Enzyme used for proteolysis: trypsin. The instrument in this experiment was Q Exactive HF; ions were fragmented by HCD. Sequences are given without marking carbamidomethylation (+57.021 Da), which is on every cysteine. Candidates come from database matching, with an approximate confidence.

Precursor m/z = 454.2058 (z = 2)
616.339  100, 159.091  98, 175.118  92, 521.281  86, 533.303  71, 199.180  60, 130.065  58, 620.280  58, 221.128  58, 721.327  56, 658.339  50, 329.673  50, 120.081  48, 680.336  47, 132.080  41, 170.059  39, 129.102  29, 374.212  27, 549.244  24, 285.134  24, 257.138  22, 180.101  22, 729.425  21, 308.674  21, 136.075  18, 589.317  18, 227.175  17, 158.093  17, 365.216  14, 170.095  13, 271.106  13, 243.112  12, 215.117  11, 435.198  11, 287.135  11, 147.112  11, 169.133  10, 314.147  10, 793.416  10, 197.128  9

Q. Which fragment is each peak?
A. 175.118: y1, 435.198: y3, 549.244: y4, 620.280: y5, 721.327: y6, 158.093: y1-17, 287.135: y2-17, 159.091: immonium W

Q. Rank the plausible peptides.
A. {"WTANMER": 0.99}